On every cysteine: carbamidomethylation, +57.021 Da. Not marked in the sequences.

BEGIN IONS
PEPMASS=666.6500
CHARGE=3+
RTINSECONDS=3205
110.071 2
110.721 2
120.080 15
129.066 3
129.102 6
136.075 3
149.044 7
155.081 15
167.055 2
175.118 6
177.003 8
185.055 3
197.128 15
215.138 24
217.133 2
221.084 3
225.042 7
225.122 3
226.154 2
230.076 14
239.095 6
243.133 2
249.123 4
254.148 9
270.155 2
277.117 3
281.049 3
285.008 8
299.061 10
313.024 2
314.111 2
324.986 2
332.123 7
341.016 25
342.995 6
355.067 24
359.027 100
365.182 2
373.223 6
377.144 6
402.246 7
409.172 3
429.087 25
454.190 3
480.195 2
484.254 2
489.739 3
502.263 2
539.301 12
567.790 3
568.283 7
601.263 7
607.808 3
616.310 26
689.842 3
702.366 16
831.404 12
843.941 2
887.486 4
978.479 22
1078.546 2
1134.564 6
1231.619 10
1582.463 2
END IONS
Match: EIDNFFPGVFEYHNIR via the M+1 peak (confidence 85%); or EIDN[Deamidated]FFPGVFEYHNIR (confidence 5%)
Molecular formula: C94H129N23O26
Monoisotopic mass: 1995.9479 Da
Cleavages seen: 10 of 15
Observed mass: 1996.928 Da (M+1 peak)
Residues whose order the peaks leave open: E1-I2, D3-F5, G8-V9, N14-I15
Peaks accounted for (first sequence): 616.310 y10++; 215.138 a2; 978.479 y7; 702.366 y5; 120.080 F immonium; 831.404 y6; 539.301 y4; 1231.619 y10; 254.148 int(PGV); 601.263 b5-H2O; 402.246 y3; 1134.564 y9; 377.144 int(DNF); 175.118 y1; 225.122 b2-H2O; 136.075 Y immonium; 689.842 y11++; 607.808 y10-NH3++; 567.790 y9++; 489.739 y7++; 454.190 b4-H2O; 110.071 H immonium; 270.155 y4++; 243.133 b2

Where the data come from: This one is from Homo sapiens. Proteins were cut into peptides with trypsin. Fragmentation used: HCD.